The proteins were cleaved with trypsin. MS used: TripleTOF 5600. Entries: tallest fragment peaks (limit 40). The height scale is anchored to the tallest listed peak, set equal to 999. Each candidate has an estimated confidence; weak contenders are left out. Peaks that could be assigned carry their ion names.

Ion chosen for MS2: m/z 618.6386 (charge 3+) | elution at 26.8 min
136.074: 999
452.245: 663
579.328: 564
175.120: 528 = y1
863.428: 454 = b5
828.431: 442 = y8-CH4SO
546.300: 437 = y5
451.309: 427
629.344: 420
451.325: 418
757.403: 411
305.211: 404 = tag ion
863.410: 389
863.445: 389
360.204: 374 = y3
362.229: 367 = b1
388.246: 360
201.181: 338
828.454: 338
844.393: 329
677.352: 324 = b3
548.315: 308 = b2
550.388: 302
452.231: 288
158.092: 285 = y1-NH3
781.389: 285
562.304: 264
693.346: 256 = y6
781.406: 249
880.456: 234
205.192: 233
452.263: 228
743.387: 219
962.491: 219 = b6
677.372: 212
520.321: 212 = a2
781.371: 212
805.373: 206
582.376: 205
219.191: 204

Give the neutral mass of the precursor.
Computed: 1852.894 Da. Method: (m/z − 1.00728) × 3.

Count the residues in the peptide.
14 residues long.

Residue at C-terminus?
Arginine, i.e. R.

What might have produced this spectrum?
[+304.2054]-GWEEGVAQM[+15.9949]SVGQR, 99%

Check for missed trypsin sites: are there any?
The peptide contains none.

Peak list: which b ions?
b1, b2, b3, b5 and b6.

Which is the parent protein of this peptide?
peptidylprolyl isomerase (A0ABI8AG21), residues 210 to 223; it is shared, with other genes numbering 1.